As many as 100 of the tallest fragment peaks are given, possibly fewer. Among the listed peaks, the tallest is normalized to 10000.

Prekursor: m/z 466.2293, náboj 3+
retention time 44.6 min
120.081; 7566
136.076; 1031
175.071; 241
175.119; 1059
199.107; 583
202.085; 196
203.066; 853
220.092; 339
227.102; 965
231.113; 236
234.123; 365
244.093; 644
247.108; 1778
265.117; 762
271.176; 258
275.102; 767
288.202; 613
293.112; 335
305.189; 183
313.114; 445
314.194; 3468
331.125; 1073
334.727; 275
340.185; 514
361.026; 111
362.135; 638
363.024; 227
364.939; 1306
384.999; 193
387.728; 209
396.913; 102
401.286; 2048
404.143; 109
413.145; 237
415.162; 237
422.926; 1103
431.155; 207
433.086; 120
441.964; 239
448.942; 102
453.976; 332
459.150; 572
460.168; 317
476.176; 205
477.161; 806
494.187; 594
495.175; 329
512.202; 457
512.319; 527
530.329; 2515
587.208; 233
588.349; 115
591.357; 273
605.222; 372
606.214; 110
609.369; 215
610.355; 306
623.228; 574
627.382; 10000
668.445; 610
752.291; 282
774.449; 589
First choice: EYSDQFPEILR (confidence 99%)
Calculated mass: 1395.6670 Da | Bonds covered: 8 of 10 | From protein: Melanoma-associated antigen E2 (MAGEE2, Q8TD90) | Protein's organism: Homo sapiens | Order not shown by the fragments: E1-Y2, S3-D4
Ion assignments:
120.081: F immonium
136.076: Y immonium
175.071: internal SD-CO
175.119: y(1)
199.107: internal PE-CO
203.066: internal SD
227.102: internal PE
244.093: internal DQ
265.117: a(2)
271.176: y(2)-NH3
275.102: b(2)-H2O
288.202: y(2)
293.112: b(2)
305.189: y(5)-H2O(2+)
313.114: internal SDQ-H2O
314.194: y(5)(2+)
331.125: internal SDQ
340.185: internal PEI
362.135: b(3)-H2O
387.728: y(6)(2+)
401.286: y(3)
477.161: b(4)-H2O
494.187: internal YSDQ
495.175: b(4)
512.319: y(4)-H2O
530.329: y(4)
605.222: b(5)-H2O
609.369: y(5)-H2O
610.355: y(5)-NH3
623.228: b(5)
627.382: y(5)
752.291: b(6)-H2O
774.449: y(6)

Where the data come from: The origin of the sample is Homo sapiens. Protein digestion was performed with trypsin. Fragmented by HCD.